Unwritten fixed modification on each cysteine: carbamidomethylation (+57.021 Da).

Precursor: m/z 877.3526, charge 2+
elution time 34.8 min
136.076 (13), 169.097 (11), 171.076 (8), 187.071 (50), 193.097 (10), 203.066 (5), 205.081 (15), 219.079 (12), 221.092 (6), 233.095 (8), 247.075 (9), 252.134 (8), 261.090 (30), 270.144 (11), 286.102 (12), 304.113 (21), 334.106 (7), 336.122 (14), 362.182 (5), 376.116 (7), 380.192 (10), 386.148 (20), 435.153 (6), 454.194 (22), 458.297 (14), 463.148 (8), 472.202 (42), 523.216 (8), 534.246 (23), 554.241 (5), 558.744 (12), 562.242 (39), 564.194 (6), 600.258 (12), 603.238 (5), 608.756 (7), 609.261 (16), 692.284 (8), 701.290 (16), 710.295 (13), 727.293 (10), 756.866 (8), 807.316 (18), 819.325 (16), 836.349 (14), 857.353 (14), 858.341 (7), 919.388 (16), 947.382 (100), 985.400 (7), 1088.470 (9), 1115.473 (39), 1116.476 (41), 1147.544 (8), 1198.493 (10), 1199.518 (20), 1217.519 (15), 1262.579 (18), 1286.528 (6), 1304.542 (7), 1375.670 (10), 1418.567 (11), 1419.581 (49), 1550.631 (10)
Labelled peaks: 205.081 (y2 +EG), 336.122 (y3 +M), 807.316 (y8), 221.092 (b2 +GY), 562.242 (b5 +FGH), 819.325 (b7 +PC), 947.382 (b8 +Q), 1115.473 (b10 +PA), 608.756 (b11++ +T), 1418.567 (b13 +SD), 187.071 (y2-H2O), 1198.493 (b11-H2O), 1286.528 (b12-NH3), 193.097 (a2), 534.246 (a5), 919.388 (a8), 252.134 (internal-PAT-H2O), 270.144 (internal-PAT), 286.102 (internal-TSD-H2O), 304.113 (internal-TSD), 334.106 (internal-SDM), 376.116 (internal-DME), 386.148 (internal-PCQ), 435.153 (internal-TSDM), 463.148 (internal-SDME), 472.202 (internal-PATSD), 554.241 (internal-PCQPA), 136.076 (imm. Y), 1116.476 (b10 iso1)
Call: GYFGHPCQPATSDMEG, probability 0.99
PTMs: only the fixed ones | Elemental formula: C74H104N20O26S2 | Calculated monoisotopic mass: 1752.6872 Da | Cleavages seen: 8 of 15 | Protein: Extracellular serine-rich protein (SMACR_07157, A0A8S8ZQM1) | Species: Sordaria macrospora | Precursor neutral mass: 1752.691 Da

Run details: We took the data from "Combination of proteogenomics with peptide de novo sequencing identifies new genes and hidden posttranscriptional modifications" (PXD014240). The sample derives from Sordaria macrospora. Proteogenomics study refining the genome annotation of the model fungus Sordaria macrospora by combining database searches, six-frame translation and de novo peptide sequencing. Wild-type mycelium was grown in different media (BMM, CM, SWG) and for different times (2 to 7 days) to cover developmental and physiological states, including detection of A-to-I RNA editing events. Sample conditions: strain: R19027 (wild type); genotype: wild type; genome: PRJNA391581; material: mycelium; time: 7 days; medium: BMM liquid medium; method: trypsin digestion, pH 8. Peptides were produced with trypsin as the protease.